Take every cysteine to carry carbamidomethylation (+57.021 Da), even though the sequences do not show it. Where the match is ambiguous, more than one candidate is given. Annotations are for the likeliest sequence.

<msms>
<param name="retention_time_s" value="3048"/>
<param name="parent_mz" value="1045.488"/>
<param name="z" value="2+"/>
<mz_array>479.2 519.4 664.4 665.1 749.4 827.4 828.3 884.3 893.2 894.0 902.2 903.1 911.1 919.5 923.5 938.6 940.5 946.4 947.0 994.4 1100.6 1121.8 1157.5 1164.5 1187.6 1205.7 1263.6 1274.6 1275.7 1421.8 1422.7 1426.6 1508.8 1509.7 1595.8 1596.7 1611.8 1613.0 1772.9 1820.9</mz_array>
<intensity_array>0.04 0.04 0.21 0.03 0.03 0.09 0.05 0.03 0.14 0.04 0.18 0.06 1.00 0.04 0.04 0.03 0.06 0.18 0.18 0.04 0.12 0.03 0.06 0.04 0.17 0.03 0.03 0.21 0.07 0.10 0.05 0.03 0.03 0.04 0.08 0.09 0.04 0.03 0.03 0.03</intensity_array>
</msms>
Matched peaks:
mz,ion
479.2,y(4)
664.4,y(6)
827.4,y(7)
940.5,y(8)
1100.6,y(9)
1187.6,y(10)
1274.6,y(11)
1421.8,y(12)
1508.8,y(13)
1595.8,y(14)
1820.9,y(16)
911.1,y(16)(2+)
946.4,y(17)(2+)
1263.6,b(12)
1611.8,b(15)
923.5,y(8)-17
902.2,y(16)-18(2+)
828.3,y(7) isotope
1275.7,y(11) isotope
1422.7,y(12) isotope
1596.7,y(14) isotope
1613.0,b(15) isotope
Peptide candidates:
* VVAPQSSFSSCLYGQCATK	99%
Modifications: only the fixed ones
Calculated mass: 2088.9609 Da
Bond coverage: 12 of 18
Neutral mass: 2088.961 Da
Order taken from the database: P4-Q5, G14-Q15, C16-K19

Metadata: The biological source of the sample is Sus scrofa domesticus. The sample: strain: Pietrain; material: ejaculated spermatozoa; health: mature fertile; fraction: gel band 3; extract: SDS extraction, SDS-PAGE in-gel tryptic digest. The enzyme used for digestion was trypsin. For these measurements the instrument was LTQ Orbitrap Velos and fragmentation was done by CID. Fragment masses are of low resolution, good to about 0.5 m/z.